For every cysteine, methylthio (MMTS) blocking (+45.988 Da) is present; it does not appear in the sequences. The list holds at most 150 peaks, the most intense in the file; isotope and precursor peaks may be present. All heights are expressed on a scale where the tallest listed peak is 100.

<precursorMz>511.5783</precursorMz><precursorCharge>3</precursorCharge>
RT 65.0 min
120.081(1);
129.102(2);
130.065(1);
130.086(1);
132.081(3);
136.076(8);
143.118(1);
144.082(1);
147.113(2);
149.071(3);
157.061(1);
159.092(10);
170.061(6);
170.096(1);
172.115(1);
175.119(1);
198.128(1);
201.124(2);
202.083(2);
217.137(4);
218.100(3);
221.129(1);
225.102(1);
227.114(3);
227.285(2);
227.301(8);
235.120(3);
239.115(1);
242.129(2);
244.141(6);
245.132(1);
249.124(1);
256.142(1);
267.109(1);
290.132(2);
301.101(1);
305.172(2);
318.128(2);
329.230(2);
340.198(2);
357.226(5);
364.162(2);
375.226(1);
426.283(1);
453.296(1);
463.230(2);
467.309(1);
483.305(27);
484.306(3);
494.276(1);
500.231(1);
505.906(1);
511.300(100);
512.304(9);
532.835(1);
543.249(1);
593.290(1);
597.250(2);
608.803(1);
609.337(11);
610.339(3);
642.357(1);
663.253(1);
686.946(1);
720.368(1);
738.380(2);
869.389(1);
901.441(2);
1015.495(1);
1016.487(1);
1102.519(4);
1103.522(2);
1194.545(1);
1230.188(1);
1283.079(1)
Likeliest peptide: WMISNYEPHEVK
Match confidence: high
PTMs: none | Theoretical neutral mass: 1531.7129 Da | Error: +0.1 ppm | Bonds covered: 8 of 11 | Residues whose order the peaks leave open: W1-M2, P8-H9, E10-V11
Fragment annotation: 129.10 is y1-H2O+ | 130.09 is y1-NH3+ | 136.08 is immonium Y | 147.11 is y1+ | 159.09 is immonium W | 290.13 is a2+ | 305.17 is y5++ | 318.13 is b2+ | 364.16 is int. EPH | 375.23 is y3+ | 463.23 is int. PHEV | 494.28 is y4-H2O+ | 500.23 is b4-H2O+ | 505.91 is parent-NH3+++ | 543.25 is y9-NH3++ | 609.34 is y5+ | 610.34 is y5+ isotope | 720.37 is y6-H2O+ | 738.38 is y6+ | 901.44 is y7+ | 1015.50 is y8+ | 1102.52 is y9+ | 1103.52 is y9+ isotope

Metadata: Sample source (organism): Arabidopsis thaliana. Recorded for this sample: strain: Col-0; material: seedlings, 7-day-old; extract: streptavidin pull-down of biotinylated proteins, on-bead trypsin digest. Digestion: trypsin. Fragmentation was carried out by HCD, with Orbitrap Exploris 480 as the instrument.